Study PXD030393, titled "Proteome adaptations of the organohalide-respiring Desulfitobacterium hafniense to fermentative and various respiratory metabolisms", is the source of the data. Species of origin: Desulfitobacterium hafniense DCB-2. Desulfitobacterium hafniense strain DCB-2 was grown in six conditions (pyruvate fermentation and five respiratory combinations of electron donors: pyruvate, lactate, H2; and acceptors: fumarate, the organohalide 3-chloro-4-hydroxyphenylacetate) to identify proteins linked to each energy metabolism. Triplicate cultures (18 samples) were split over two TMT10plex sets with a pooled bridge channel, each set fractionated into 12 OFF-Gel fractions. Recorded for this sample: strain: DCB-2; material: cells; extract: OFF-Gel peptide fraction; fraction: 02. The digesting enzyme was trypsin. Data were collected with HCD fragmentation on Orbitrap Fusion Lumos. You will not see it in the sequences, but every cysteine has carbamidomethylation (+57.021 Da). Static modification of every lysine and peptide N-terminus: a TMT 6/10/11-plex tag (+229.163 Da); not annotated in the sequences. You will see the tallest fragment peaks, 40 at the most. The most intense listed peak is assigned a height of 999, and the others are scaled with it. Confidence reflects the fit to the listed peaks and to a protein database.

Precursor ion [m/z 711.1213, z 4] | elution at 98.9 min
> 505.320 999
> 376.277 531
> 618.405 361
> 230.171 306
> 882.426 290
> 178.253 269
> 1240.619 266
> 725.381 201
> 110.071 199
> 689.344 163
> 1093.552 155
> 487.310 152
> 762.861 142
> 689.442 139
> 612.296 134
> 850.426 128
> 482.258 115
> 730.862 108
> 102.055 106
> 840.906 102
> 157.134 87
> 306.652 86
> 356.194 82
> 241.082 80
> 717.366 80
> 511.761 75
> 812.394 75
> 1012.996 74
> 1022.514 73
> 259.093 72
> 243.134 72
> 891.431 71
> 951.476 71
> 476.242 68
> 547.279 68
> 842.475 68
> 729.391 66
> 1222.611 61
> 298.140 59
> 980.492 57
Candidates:
#1 H[Oxidation]DNLPEAAFHM[Oxidation]VGTIEEAIEK	0.55
Ions assigned:
- 376.28: y1
- 505.32: y2
- 618.41: y3
- 689.44: y4
- 612.30: b3
- 306.65: b3++
- 725.38: b4
- 951.48: b6
- 476.24: b6++
- 1022.51: b7
- 511.76: b7++
- 1093.55: b8
- 547.28: b8++
- 1240.62: b9
- 689.34: b10++
- 762.86: b11++
- 812.39: b12++
- 840.91: b13++
- 891.43: b14++
- 487.31: y2-H2O
- 298.14: b3-NH3++
- 1222.61: b9-H2O
- 882.43: b14-H2O++
- 241.08: internal-EE-H2O
- 243.13: internal-IE
- 259.09: internal-EE
- 102.06: Imm-E
- 110.07: Imm-H
- 230.17: cleaved tag